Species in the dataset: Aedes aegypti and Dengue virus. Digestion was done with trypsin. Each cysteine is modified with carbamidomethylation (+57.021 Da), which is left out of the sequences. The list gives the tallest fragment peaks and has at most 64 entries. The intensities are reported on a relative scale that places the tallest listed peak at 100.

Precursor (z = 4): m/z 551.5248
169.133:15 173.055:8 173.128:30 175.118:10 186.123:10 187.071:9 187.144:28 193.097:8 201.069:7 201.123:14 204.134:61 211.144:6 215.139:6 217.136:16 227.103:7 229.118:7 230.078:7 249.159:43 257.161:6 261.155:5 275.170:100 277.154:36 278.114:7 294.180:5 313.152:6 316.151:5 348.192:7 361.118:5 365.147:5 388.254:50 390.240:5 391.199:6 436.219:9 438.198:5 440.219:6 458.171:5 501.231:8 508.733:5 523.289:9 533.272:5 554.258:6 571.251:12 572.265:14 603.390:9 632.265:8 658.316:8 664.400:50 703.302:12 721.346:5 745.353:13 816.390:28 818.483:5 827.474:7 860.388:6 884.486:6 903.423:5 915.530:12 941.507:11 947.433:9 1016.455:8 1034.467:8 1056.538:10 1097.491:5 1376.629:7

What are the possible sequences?
1. IMKGEADAMSLDGGYLYIAGK (99%)

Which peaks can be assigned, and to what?
275.170 = y3 | 204.134 = y2 | 664.400 = y6 | 388.254 = y4 | 249.159 = int YL-CO | 277.154 = int YL | 173.128 = int SL-CO | 816.390 = b8 | 217.136 = a2 | 201.123 = int SL | 745.353 = b7 | 941.507 = y9 | 186.123 = y2-H2O | 1056.538 = y10 | 187.071 = int GE | 947.433 = b9 | 1034.467 = b10 | 173.055 = int DG | 1016.455 = b10-H2O | 278.114 = int GGY | 230.078 = int DGG | 1376.629 = b14 | 229.118 = int LD | 827.474 = y7 | 348.192 = int YIA | 257.161 = y3-H2O | 391.199 = int GGYL | 440.219 = int YLY | 884.486 = y8 | 508.733 = b10-H2O 2+ | 316.151 = int SLD | 721.346 = y14-NH3 2+ | 390.240 = int LYI

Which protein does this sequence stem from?
Serotransferrin (TF, Q29443, Bos taurus), residues 403 to 423.